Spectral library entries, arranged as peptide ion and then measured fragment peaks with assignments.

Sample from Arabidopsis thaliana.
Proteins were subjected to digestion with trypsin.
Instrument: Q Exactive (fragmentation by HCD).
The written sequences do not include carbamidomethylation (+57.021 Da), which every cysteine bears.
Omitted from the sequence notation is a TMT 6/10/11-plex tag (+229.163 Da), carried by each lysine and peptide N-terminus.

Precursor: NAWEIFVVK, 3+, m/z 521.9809
120.081 46 Imm-F
136.075 5
159.091 4 Imm-W
171.149 3
173.450 3
183.113 4
219.149 9 int(FV-CO)
229.118 5
230.169 9 tag ion
247.145 3 int(FV)
287.171 4
299.062 3
301.058 3
301.168 5
343.252 2
344.213 5 b1
365.690 2
376.275 44 y1
387.256 3 a2
392.182 2
415.250 16 b2
456.337 8
474.339 3
475.343 75 y2
553.389 2
573.328 4 a3
574.413 35 y3
601.325 24 b3
624.461 3
652.462 7
702.376 10 a4
721.479 25 y4
729.374 4
730.372 100 b4
740.466 2
815.458 5 a5
834.564 3 y5
842.451 2
843.455 49 b5
990.523 14 b6
Posterior probability: 99%

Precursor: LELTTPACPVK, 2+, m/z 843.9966
175.118 21
230.170 97 tag ion
248.180 69
315.258 20 a1
338.181 88
343.253 25 b1
367.228 43
376.275 54 y1
453.208 12
472.296 50 b2
480.311 35
572.396 74 y3
582.381 23
585.380 37 b3
635.340 20
686.427 42 b4
711.413 19
711.906 14
732.426 24 y4
743.448 14
769.458 16 b5-H2O
780.483 36
787.477 60 b5
796.346 14
803.459 12 y5
811.955 21
812.447 23
821.978 13
900.517 100 y6
955.563 16 b7
1001.562 25 y7
1025.498 17
1063.641 19
1102.607 25 y8
1115.592 21 b8
1172.628 17
1215.698 13 y9
1269.685 13
1528.861 14
1529.861 31
Posterior probability: 99%

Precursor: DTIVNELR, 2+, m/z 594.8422
158.092 13 y1-NH3
173.457 19
175.119 63 y1
230.170 53 tag ion
248.178 9
271.176 15 y2-NH3
288.202 100 y2
301.242 16
329.238 23
345.197 29 b1
376.275 24
442.322 11
446.244 32 b2
475.343 10
531.328 12 a3
546.381 11
559.328 61 b3
571.365 16
572.826 12
585.831 12 parent-H2O++
586.334 13 parent-NH3++
617.413 13
630.352 11 y5
642.403 10
658.397 50 b4
713.443 17
743.438 12 y6
746.456 17
772.439 51 b5
812.505 11
844.489 51 y7
859.543 26
873.489 22 a6
901.480 77 b6
959.497 17
960.512 9
1014.553 19
1029.646 15
1030.560 37
1031.544 86
Posterior probability: 99%

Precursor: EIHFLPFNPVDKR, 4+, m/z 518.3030
120.081 16 Imm-F
175.119 4 y1
217.133 8 int(PF-CO)
230.170 5 tag ion
233.165 3
245.128 6 int(PF)
266.692 24 y2++
291.184 26
299.061 10
305.181 50 b3++
359.170 7 int(PFN)
359.213 12 b1
364.717 5
378.715 15 b4++
401.234 3 y8+++
415.035 3
422.266 9 y5++
435.256 3 b5++
444.302 5 a2
470.774 3 y6-NH3++
472.296 37 b2
479.287 10 y6++
532.377 12 y2
552.822 14 y7++
570.381 3
581.360 6 a3
592.835 4 y8-NH3++
600.848 5
601.348 100 y8++
609.355 52 b3
657.890 16 y9++
670.316 5 int(PFNPVD)
731.424 8 y10++
756.424 10 b4
758.444 5
826.500 3 y5-NH3
843.525 8 y5
869.508 4 b5
957.567 4 y6
1044.567 5
Posterior probability: 99%